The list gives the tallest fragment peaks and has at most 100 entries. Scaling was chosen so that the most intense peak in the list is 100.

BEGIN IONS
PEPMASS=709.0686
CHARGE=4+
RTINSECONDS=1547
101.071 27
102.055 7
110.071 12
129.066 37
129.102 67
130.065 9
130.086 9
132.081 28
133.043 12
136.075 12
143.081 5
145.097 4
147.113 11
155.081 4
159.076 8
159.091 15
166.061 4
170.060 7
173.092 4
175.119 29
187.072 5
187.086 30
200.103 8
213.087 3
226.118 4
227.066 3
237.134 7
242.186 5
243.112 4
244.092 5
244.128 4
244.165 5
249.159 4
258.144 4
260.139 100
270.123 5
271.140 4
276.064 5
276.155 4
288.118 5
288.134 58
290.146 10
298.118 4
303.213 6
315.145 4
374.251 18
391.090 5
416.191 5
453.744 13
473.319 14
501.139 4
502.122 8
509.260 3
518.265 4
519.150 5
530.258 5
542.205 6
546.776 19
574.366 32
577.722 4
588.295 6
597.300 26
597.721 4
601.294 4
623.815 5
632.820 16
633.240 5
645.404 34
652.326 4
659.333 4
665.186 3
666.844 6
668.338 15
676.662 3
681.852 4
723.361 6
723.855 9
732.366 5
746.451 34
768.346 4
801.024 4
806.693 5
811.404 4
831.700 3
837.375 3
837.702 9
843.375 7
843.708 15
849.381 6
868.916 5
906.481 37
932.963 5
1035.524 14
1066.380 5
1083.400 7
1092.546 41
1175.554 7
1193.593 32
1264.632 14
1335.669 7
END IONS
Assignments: y1 = 175.119; y2 = 303.213; y3 = 374.251; y4 = 473.319; y5 = 574.366; y6 = 645.404; y7 = 746.451; y8 = 906.481; y8++ = 453.744; y9 = 1035.524; y9++ = 518.265; y10 = 1092.546; y10++ = 546.776; y11 = 1193.593; y11++ = 597.300; y12 = 1264.632; y12++ = 632.820; y13 = 1335.669; y13++ = 668.338; y14++ = 732.366; y16++ = 811.404; y17++ = 868.916; y18++ = 932.963; y19+++ = 676.662; y21+++ = 768.346; y22+++ = 806.693; y23+++ = 849.381; b2 = 288.134; b3 = 416.191; y9-H2O++ = 509.260; y11-H2O++ = 588.295; y12-H2O++ = 623.815; y13-H2O++ = 659.333; y14-H2O++ = 723.361; y14-NH3++ = 723.855; b2-H2O = 270.123; a2 = 260.139; internal-AA = 143.081; internal-AT-CO = 145.097; internal-AT-H2O = 155.081; internal-SA = 159.076; internal-AT = 173.092; internal-GE = 187.072; internal-AQ = 200.103; internal-QD = 244.092; internal-KD = 244.128; internal-AQA = 271.140; internal-DC[+57.0215] = 276.064; internal-TGE = 288.118; internal-WQ = 315.145; internal-DC[+57.0215]D = 391.090; internal-QDC[+57.0215]D = 519.150; imm. Q = 101.071; imm. E = 102.055; imm. C(cam) = 133.043; imm. Y = 136.075; imm. W = 159.091
Call: TWQDC[+57.0215]DYKDSAQAATGEC[+57.0215]TATVAKR (99%)
Formula: C116H181N35O44S2; Monoisotopic mass: 2832.2443 Da; Precursor mass error: +0.3 ppm; Observed mass: 2832.245 Da

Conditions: Enzyme: trypsin. Recorded on Q Exactive HF-X.